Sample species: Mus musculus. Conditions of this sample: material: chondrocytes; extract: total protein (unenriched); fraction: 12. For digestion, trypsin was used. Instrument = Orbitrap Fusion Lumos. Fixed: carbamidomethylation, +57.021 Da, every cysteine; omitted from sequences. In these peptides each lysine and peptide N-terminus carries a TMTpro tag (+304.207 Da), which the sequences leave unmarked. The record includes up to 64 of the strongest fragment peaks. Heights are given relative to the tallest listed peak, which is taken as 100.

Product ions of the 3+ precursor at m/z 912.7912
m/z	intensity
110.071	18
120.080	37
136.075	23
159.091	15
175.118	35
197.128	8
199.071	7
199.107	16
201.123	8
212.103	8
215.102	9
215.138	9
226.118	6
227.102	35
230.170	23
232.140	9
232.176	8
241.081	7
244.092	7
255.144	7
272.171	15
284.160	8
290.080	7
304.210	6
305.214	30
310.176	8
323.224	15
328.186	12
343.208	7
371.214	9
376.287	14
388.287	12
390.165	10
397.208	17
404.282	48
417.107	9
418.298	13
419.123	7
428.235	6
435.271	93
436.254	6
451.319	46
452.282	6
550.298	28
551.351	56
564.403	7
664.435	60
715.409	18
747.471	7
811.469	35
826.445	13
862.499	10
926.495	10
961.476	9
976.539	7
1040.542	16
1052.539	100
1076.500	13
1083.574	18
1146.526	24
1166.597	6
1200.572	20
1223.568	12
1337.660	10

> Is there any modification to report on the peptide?
Affirmative: oxidation on M4 and deamidation on N16.

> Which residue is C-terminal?
R, that is, arginine.

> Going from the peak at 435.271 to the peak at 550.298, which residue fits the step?
Here the gap is 115.027, a match for asparagine (N) with deamidation with its residue mass of 115.027.

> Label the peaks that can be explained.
{"120.080": "F immonium", "136.075": "Y immonium", "175.118": "y1", "199.107": "int(PE-CO)", "227.102": "int(PE)", "290.080": "int(CE)", "305.214": "cleaved tag", "376.287": "a1", "390.165": "int(PEY)", "404.282": "b1", "419.123": "int(CEE)", "435.271": "y3", "550.298": "y4", "551.351": "b2", "664.435": "b3", "747.471": "b4-CH4SO", "811.469": "b4", "826.445": "y6", "862.499": "b5-CH4SO", "926.495": "b5", "976.539": "b6-CH4SO", "1040.542": "b6", "1052.539": "y8", "1200.572": "b7"}

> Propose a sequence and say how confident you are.
VFIM[Oxidation]DNCEELIPEYLN[Deamidated]FIR (confident)

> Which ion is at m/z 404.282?
The peak at m/z 404.282 is the ion b1, which here means the first residue (V), charge 1+.

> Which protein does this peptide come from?
Heat shock protein HSP 90-alpha (Hsp90aa1, P07901), residues 369 to 387.

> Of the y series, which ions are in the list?
y1, y3, y4, y6 and y8.